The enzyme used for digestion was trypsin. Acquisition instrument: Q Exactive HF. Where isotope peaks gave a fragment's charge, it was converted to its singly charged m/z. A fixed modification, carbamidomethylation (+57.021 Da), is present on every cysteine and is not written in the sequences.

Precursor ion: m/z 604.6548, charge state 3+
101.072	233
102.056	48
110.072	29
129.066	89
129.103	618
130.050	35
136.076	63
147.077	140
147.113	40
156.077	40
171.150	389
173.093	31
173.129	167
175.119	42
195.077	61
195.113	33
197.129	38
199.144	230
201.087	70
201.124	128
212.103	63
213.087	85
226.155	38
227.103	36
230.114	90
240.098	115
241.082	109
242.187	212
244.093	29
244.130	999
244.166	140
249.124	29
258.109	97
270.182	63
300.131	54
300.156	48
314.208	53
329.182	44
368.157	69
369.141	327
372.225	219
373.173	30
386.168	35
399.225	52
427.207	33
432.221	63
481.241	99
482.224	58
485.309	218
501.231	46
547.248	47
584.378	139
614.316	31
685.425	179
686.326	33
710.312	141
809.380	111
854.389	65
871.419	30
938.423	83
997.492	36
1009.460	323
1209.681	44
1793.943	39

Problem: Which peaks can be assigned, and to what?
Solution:
147.077: y1
244.130: y2
372.225: y3
485.309: y4
584.378: y5
685.425: y6
258.109: b2
386.168: b3
871.419: b7
129.066: y1-H2O
130.050: y1-NH3
227.103: y2-NH3
240.098: b2-H2O
241.082: b2-NH3
368.157: b3-H2O
369.141: b3-NH3
481.241: b4-H2O
482.224: b4-NH3
854.389: b7-NH3
427.207: b7-H2O^2
101.072: a1
230.114: a2
173.129: int. TV-CO
201.124: int. TV
226.155: int. KP
242.187: int. LK
244.093: int. DQ
314.208: int. TVL
329.182: int. QTV
373.173: int. KED
501.231: int. KEDQ
102.056: E immonium

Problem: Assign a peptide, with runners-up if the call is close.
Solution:
- QEQLKEDQQTVLKPQ (firm)